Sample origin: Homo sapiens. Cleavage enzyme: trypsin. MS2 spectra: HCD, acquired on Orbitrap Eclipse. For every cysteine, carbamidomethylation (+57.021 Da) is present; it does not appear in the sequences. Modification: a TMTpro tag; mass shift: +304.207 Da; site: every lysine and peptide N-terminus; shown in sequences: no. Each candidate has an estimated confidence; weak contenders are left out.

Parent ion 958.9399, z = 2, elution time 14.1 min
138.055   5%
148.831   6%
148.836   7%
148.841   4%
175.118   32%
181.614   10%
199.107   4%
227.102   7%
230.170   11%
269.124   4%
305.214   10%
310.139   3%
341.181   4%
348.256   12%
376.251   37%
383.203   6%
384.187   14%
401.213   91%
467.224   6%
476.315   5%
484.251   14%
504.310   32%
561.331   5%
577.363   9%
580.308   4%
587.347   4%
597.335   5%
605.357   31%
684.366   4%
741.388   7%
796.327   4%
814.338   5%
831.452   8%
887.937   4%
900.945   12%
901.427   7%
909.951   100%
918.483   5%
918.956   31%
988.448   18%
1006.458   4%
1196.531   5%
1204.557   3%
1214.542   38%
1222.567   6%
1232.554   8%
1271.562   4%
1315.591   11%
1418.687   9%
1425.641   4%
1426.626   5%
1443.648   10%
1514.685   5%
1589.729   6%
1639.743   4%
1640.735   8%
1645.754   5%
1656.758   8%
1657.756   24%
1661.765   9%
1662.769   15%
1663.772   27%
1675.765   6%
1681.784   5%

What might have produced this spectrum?
AQTPESCGSLT[Phospho]PER (0.99)

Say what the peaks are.
  175.118 y1
  199.107 TP internal
  227.102 PE internal
  305.214 intact tag
  348.256 a1
  376.251 b1
  383.203 y3-H2O
  384.187 y3-NH3
  401.213 y3
  476.315 a2
  484.251 y4-H3PO4
  504.310 b2
  577.363 a3
  587.347 b3-H2O
  597.335 y5-H3PO4
  605.357 b3
  684.366 y6-H3PO4
  741.388 y7-H3PO4
  831.452 b5
  909.951 prec-H3PO4²⁺
  918.483 b6
  988.448 y9-H3PO4
  1204.557 b9-H2O
  1214.542 y11-H3PO4
  1222.567 b9
  1315.591 y12-H3PO4
  1418.687 b11-H3PO4
  1443.648 y13-H3PO4